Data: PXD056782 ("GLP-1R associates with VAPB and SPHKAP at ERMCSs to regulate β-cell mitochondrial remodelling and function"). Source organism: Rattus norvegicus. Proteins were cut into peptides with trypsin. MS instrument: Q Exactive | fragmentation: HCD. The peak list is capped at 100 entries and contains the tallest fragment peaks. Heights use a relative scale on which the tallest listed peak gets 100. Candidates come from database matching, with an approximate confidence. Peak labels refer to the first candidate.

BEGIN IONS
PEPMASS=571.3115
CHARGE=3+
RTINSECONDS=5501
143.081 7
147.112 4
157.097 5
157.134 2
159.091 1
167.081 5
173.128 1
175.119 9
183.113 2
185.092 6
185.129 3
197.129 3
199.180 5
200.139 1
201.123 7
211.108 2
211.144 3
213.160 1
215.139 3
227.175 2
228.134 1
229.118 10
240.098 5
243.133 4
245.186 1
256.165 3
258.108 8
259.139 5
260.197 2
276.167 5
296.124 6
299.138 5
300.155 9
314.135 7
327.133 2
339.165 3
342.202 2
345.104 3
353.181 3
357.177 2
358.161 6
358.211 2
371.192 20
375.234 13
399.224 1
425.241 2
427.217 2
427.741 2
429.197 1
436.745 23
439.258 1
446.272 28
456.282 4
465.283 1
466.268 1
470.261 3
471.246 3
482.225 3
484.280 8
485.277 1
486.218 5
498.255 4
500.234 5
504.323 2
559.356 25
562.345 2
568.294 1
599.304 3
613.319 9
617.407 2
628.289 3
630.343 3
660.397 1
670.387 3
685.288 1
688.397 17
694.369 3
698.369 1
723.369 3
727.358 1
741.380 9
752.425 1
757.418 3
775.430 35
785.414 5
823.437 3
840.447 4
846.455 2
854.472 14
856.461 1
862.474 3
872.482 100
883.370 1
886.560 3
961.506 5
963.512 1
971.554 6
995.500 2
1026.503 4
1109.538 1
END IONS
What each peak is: 175.119 = y1 +R, 276.167 = y2 +T, 375.234 = y3 +V, 446.272 = y4 +A, 559.356 = y5 +L, 688.397 = y6 +E, 775.430 = y7 +S, 872.482 = y8 +P, 436.745 = y8++, 971.554 = y9 +V, 143.081 = b2 +AA, 256.165 = b3 +L, 371.192 = b4 +D, 484.280 = b5 +L, 613.319 = b6 +E, 741.380 = b7 +Q, 840.447 = b8 +V, 259.139 = y2-NH3, 358.211 = y3-NH3, 670.387 = y6-H2O, 757.418 = y7-H2O, 854.472 = y8-H2O, 427.741 = y8-H2O++, 353.181 = b4-H2O, 466.268 = b5-H2O, 723.369 = b7-H2O, 456.282 = a5, 856.461 = prec++, 157.097 = internal-PS-CO, 157.134 = internal-AL-CO, 167.081 = internal-PS-H2O, 173.128 = internal-VT-CO, 183.113 = internal-VT-H2O, 185.092 = internal-PS, 185.129 = internal-AL, 197.129 = internal-VP, 200.139 = internal-QV-CO, 201.123 = internal-VT, 215.139 = internal-LE-CO, 228.134 = internal-QV, 229.118 = internal-LD, 240.098 = internal-EQ-H2O, 243.133 = internal-LE, 258.108 = internal-EQ, 296.124 = internal-PSE-H2O, 300.155 = internal-ALD, 314.135 = internal-PSE, 339.165 = internal-EQV-H2O, 342.202 = internal-LDL, 357.177 = internal-EQV, 358.161 = internal-DLE, 427.217 = internal-PSEL, 470.261 = internal-LEQV, 471.246 = internal-LDLE, 486.218 = internal-DLEQ, 498.255 = internal-PSELA
Best match: AALDLEQVPSELAVTR, probability 99%
Mods: none | Theoretical neutral mass: 1710.9152 Da | Precursor error: -1.5 ppm | Cleavages seen: 14 of 15 | Order not shown by the fragments: none